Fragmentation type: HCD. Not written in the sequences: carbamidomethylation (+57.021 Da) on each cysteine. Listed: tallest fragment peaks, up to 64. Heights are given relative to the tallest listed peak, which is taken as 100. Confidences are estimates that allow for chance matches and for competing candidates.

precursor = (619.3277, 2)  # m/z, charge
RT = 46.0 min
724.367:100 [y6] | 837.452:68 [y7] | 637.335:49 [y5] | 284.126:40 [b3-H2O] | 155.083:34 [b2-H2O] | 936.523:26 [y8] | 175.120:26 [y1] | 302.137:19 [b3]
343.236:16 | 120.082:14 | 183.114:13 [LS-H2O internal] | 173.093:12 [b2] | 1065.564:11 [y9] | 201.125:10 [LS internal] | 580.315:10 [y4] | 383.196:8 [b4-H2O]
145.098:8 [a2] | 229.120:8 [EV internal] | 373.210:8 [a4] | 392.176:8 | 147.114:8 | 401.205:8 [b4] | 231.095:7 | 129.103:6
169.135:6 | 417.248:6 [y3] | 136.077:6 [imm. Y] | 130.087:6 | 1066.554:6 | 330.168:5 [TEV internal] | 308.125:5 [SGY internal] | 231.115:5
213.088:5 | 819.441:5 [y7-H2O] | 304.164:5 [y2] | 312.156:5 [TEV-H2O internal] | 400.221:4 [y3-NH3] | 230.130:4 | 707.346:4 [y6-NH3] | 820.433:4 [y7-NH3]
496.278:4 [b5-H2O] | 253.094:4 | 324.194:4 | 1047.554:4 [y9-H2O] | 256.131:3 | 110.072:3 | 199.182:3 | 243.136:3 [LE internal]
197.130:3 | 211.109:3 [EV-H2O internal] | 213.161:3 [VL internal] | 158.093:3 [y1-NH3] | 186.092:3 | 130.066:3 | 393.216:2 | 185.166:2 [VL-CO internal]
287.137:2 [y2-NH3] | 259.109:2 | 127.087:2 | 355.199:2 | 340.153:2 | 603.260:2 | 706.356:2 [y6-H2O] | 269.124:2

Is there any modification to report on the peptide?
None.

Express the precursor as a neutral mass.
Applying (m/z − 1.00728) × 2 yields 1236.641 Da.

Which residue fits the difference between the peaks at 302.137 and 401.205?
The peaks are 99.068 apart, matching valine (V) with residue mass 99.068.

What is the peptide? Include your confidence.
ATEVLSGYLER
Posterior probability: 0.99